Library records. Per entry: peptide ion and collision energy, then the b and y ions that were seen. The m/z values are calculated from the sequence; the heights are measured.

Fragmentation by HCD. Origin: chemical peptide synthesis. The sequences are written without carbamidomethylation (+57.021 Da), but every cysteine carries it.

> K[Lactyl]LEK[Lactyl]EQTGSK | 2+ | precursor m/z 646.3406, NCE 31
147.113	19	y1
234.145	11	y2
291.166	22	y3
314.207	49	b2
325.161	1	y6²⁺
386.708	1	b5²⁺
392.214	28	y4
425.219	6	y7²⁺
443.250	38	b3
450.737	1	b6²⁺
489.741	2	y8²⁺
501.261	1	b7²⁺
520.273	17	y5
529.772	1	b8²⁺
546.283	2	y9²⁺
643.366	6	b4
649.315	32	y6
772.409	5	b5
849.431	38	y7
900.467	3	b6
978.474	100	y8
1001.515	1	b7
1058.536	1	b8
1091.558	27	y9
1145.568	1	b9

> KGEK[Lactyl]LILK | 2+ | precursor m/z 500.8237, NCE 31
147.113	100	y1
186.124	3	b2
258.145	35	b4²⁺
260.197	35	y2
315.166	29	b3
371.229	6	b6²⁺
373.281	8	y3
486.365	8	y4
515.282	9	b4
628.366	22	b5
686.481	5	y5
741.451	50	b6
815.524	4	y6
854.535	13	b7
872.545	50	y7

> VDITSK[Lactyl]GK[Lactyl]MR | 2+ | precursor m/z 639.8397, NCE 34
175.119	67	y1
215.103	24	b2
306.159	8	y2
328.187	11	b3
382.210	5	y5²⁺
429.234	11	b4
476.250	7	y7²⁺
506.276	6	y3
563.297	53	y4
763.413	35	y5
850.445	82	y6
951.493	100	y7
1064.577	21	y8
1179.604	19	y9

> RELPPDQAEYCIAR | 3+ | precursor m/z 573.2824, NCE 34
175.119	49	y1
246.156	5	y2
248.648	7	b4²⁺
260.139	2	y4²⁺
286.151	9	b2
297.174	4	b5²⁺
359.240	5	y3
399.235	41	b3
454.235	2	b8²⁺
496.288	7	b4
519.271	13	y4
682.334	21	y5
708.367	20	b6
811.377	100	y6
836.426	6	b7
882.414	13	y7
907.463	3	b8
1036.506	4	b9
1125.499	2	y9

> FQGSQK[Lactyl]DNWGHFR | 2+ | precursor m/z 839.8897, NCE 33
175.119	94	y1
276.134	88	b2
322.187	87	y2
333.156	35	b3
459.246	38	y3
516.268	100	y4
702.347	40	y5
816.390	75	y6
931.417	70	y7
1131.533	32	y8
1346.624	14	y10
1403.645	67	y11

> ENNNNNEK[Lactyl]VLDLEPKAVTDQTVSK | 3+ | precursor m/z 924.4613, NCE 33
147.113	36	y1
244.093	25	b2
562.320	55	y5
677.346	90	y6
877.463	100	y8
997.495	16	b17²⁺
1128.492	55	b9
1241.576	59	b10
1264.646	16	y22²⁺
1530.801	14	y14
1643.885	9	y15

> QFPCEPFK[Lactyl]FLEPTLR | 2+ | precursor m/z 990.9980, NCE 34
175.119	50	y1
276.134	11	b2
288.203	8	y2
373.187	9	b3
486.303	100	y4
615.346	22	y5
660.372	5	y10²⁺
728.430	27	y6
875.499	52	y7
1075.615	23	y8
1222.683	8	y9
1319.736	96	y10
1448.778	16	y11

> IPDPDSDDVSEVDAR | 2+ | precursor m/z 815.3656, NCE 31
175.119	30	y1
211.144	10	b2
246.156	79	y2
326.171	30	b3
361.183	12	y3
423.224	3	b4
460.251	4	y4
538.251	9	b5
589.294	7	y5
652.784	100	y12²⁺
676.326	31	y6
710.297	8	y13²⁺
740.310	2	b7
758.824	34	y14²⁺
775.394	16	y7
855.337	9	b8
890.421	17	y8
954.405	1	b9
1005.448	13	y9
1092.480	14	y10
1207.507	10	y11
1304.560	44	y12
1384.575	3	b13
1419.587	21	y13
1516.640	1	y14

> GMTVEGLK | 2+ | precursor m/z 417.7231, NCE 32
147.113	77	y1
189.069	29	b2
260.197	35	y2
273.168	3	y5²⁺
290.117	7	b3
317.218	26	y3
323.692	1	y6²⁺
389.185	3	b4
446.261	42	y4
545.329	27	y5
646.377	100	y6
688.333	3	b7
777.417	1	y7

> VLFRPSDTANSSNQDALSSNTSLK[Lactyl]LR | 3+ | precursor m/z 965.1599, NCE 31
175.119	100	y1
213.160	21	b2
288.203	30	y2
488.319	25	y3
516.329	33	b4
551.288	4	b10²⁺
594.804	3	b11²⁺
601.403	3	y4
688.435	28	y5
759.371	6	b14²⁺
789.483	18	y6
815.441	18	b7
816.884	7	b15²⁺
852.403	28	b16²⁺
853.439	6	y15²⁺
903.526	9	y7
916.489	19	b8
987.526	33	b9
990.558	44	y8
1077.590	63	y9
1101.569	41	b10
1189.575	16	y22²⁺
1190.674	67	y10
1261.711	6	y11
1376.738	13	y12
1389.676	8	b13
1517.734	2	b14
1903.914	7	b18

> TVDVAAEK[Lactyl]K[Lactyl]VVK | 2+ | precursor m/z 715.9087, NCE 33
147.113	17	y1
201.123	52	b2
246.181	11	y2
316.150	99	b3
345.250	11	y3
415.219	11	b4
473.284	2	y7²⁺
486.256	6	b5
508.803	1	y8²⁺
545.366	18	y4
557.293	2	b6
686.336	9	b7
745.482	28	y5
874.524	34	y6
886.452	11	b8
945.562	75	y7
1016.599	100	y8
1086.568	2	b9
1115.667	22	y9
1230.694	82	y10